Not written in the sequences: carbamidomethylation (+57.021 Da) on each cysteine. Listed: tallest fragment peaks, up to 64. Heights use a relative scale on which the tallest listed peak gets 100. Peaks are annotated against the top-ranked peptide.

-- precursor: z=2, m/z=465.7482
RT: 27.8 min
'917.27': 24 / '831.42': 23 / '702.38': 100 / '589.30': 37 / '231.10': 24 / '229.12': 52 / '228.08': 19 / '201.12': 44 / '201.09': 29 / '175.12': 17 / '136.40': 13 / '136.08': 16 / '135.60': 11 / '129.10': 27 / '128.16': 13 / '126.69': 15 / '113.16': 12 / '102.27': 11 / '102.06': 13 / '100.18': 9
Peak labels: 702.38 -> y(6), 229.12 -> b(2), 201.12 -> a(2), 589.30 -> y(5), 831.42 -> y(7), 175.12 -> y(1), 102.06 -> Imm-E
Peptide candidates:
#1 VELGIEDR [99%]
Mods: none; Chemical formula: C39H67N11O15; Calculated monoisotopic mass: 929.4818 Da; Explained intensity: 56%; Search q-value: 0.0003; Organism: Ferrimicrobium acidiphilum; Order not shown by the fragments: G4-D7

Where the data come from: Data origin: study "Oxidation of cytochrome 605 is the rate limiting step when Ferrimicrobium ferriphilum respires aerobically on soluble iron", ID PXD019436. Sample source (organism): Ferrimicrobium acidiphilum DSM 19497. Recorded for this sample: strain: DSM 19497; material: cells. The enzyme used for digestion was trypsin. Setup: Orbitrap Fusion, HCD.